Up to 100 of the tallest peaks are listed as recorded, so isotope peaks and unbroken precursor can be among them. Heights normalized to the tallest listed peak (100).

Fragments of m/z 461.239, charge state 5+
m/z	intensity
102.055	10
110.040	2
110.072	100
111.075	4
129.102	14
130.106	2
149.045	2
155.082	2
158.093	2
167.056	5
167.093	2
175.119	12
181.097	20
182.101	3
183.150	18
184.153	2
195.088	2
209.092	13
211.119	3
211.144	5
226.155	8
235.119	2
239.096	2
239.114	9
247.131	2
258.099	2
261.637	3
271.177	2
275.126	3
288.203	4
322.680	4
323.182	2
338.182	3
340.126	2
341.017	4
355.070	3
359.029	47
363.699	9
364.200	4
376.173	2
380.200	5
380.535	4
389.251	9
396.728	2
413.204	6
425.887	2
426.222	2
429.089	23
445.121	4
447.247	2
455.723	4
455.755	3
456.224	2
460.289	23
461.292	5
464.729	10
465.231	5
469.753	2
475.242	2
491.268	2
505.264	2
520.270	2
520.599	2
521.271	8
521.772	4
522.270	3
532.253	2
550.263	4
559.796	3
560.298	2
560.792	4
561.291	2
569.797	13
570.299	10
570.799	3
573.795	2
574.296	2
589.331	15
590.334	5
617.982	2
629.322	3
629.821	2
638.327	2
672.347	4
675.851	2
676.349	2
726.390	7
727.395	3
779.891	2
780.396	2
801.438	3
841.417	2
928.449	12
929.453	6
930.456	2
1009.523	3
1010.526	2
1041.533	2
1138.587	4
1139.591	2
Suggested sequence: EPPKTHVTHHPLSDHEATLR - 50%; else EPPKTHVTHHPISDHEATLR - 50%
These differ only by I and L, which have the same mass.
Measured neutral mass: 2301.159 Da
Annotated peaks (best match): 102.055: a1, 110.072: immonium H, 111.075: immonium H M+1, 158.093: y1-NH3, 175.119: y1, 183.150: internal-PL-CO, 184.153: internal-PL-CO M+1, 209.092: b2-H2O, 211.119: internal-TH-CO, 211.144: internal-PL, 226.155: internal-PK, 235.119: internal-HP, 239.114: internal-TH, 247.131: internal-HH-CO, 271.177: y2-NH3, 275.126: internal-HH, 288.203: y2, 338.182: internal-THV, 340.126: internal-SDH, 363.699: y6(2+), 364.200: y6(2+) M+1, 376.173: internal-THH, 380.200: y10(3+), 380.535: y10(3+) M+1, 389.251: y3, 413.204: internal-PLSD, 425.887: y11(3+), 426.222: y11(3+) M+1, 455.723: y8-H2O(2+), 456.224: y8-H2O(2+) M+1, 464.729: y8(2+), 465.231: y8(2+) M+1, 475.242: internal-HVTH, 521.271: y9(2+), 521.772: y9(2+) M+1, 522.270: y9(2+) M+2, 550.263: internal-PLSDH, 560.792: y10-H2O(2+), 561.291: y10-H2O(2+) M+1, 569.797: y10(2+), 570.299: y10(2+) M+1, 570.799: y10(2+) M+2, 573.795: b10-H2O(2+), 574.296: b10-H2O(2+) M+1, 589.331: y5, 590.334: y5 M+1, 629.322: y11-H2O(2+), 629.821: y11-H2O(2+) M+1, 638.327: y11(2+), 672.347: b6-H2O, 726.390: y6, 727.395: y6 M+1, 779.891: b14-H2O(2+), 780.396: b14-H2O(2+) M+1, 841.417: y7, 928.449: y8, 929.453: y8 M+1, 930.456: y8 M+2, 1009.523: b9-H2O, 1010.526: b9-H2O M+1, 1041.533: y9, 1138.587: y10, 1139.591: y10 M+1

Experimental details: Taxon: Homo sapiens. Experimental condition: strain: EBV-transformed B-lymphoblastoid cell line; material: cells; medium: RPMI with 10% fetal calf serum; extract: HLA-DQ bound peptides, anti-DQ affinity purification and acid elution; method: nano-LC C18, Q Exactive data-dependent acquisition, positive mode. Fragmented using HCD.